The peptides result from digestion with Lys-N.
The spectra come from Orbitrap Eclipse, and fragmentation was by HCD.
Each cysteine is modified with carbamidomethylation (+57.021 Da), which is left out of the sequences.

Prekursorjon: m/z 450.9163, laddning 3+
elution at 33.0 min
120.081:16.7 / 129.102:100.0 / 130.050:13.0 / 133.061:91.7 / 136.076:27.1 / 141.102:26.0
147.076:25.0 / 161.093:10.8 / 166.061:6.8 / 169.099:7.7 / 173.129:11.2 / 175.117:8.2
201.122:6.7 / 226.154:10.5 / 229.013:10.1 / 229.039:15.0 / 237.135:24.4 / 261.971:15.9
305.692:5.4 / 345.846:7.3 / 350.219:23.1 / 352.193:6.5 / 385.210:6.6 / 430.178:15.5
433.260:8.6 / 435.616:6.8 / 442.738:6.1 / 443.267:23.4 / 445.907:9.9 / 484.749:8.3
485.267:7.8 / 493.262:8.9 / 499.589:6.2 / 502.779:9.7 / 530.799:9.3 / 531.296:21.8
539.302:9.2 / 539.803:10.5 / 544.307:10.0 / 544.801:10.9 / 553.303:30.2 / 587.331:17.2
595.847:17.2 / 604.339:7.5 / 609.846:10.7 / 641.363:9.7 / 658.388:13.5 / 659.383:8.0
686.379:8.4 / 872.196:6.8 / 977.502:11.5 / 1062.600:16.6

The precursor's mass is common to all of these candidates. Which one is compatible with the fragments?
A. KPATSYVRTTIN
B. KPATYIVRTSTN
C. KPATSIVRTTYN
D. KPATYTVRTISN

A
b and y ions with a match: 7 for A, 3 for B, 4 for C and 3 for D.

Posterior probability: 99%
Ions assigned: y1 133.061 | immonium Y 136.076 | b2 226.154 | b5 485.267 | b9 2+ 502.779 | b10 2+ 553.303 | y5 604.339 | b11 2+ 609.846 | y6-NH3 686.379